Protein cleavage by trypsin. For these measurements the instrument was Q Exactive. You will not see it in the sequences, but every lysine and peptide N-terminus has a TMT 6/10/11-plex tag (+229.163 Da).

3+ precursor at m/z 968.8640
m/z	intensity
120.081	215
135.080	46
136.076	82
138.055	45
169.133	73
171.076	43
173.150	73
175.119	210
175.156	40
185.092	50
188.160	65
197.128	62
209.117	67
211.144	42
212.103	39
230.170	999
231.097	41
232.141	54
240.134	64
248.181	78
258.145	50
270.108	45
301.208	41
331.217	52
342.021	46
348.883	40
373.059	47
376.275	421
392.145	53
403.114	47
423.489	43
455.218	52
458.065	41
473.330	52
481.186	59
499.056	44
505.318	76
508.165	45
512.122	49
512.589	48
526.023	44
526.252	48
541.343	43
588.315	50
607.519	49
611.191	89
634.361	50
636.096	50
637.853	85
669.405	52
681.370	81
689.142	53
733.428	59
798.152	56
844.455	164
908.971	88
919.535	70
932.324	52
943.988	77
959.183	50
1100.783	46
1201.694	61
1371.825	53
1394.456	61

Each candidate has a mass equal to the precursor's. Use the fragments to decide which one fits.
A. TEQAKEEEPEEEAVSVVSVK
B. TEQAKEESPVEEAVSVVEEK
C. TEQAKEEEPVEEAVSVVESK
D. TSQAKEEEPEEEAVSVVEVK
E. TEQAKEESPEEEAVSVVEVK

Option: B; peptide: TEQAKEESPVEEAVSVVEEK. Matched b and y fragment ions: 4 for A, 10 for B, 4 for C, 3 for D and 5 for E.

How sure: 99%
Annotation: cleaved tag at 230.170, b1+ at 331.217, y1+ at 376.275, y2+ at 505.318, b3+ at 588.315, y3+ at 634.361, b7++ at 637.853, b8++ at 681.370, y4+ at 733.428, y6+ at 919.535, b13++ at 943.988